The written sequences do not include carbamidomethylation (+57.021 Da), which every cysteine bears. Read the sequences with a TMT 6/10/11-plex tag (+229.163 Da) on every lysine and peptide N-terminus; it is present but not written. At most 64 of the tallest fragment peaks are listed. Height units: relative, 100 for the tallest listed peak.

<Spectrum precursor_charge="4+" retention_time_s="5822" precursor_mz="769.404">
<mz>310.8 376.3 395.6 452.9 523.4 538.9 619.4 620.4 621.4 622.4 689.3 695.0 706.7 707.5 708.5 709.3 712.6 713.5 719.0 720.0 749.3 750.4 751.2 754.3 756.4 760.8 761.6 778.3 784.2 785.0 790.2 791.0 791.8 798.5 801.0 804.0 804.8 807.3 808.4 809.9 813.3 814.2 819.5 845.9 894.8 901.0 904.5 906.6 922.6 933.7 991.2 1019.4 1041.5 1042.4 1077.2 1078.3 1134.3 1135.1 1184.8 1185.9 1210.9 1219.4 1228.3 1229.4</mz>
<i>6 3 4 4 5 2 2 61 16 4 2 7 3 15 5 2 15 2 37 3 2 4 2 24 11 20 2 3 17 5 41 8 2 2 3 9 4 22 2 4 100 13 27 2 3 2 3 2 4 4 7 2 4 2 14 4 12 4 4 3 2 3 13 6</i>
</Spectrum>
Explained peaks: 376.3 is y1 +K, 523.4 is y2 +F, 620.4 is y3 +P, 310.8 is y3^2+, 707.5 is y4 +S, 922.6 is y6 +NT, 719.0 is b10^2+, 933.7 is b14^2+, 991.2 is b15^2+ +D, 1041.5 is b16^2+ +T, 1077.2 is b17^2+ +A, 1134.3 is b18^2+ +N, 1184.8 is b19^2+ +T, 1228.3 is b20^2+ +S, 904.5 is y6-H2O, 621.4 is y3 iso1, 708.5 is y4 iso1
Best match: SISGTSTSEKPNSMDTANTSPFK [99%]
Elemental formula: C122[13C]12H219N30[15N]3O46S
Bond coverage: 10 of 22
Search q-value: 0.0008
Protein: Ras GTPase-activating protein nGAP (RASAL2, Q9UJF2)
Protein's organism: Homo sapiens
Order not fixed by the main ion series: S1-K10, P11-M14

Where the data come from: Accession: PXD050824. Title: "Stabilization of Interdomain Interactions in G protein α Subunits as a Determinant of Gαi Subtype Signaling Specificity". organism=Homo sapiens. Proteins were proteolysed with trypsin. How were the spectra acquired? On Orbitrap Fusion, using CID. Fragment masses are of low resolution, good to about 0.5 m/z.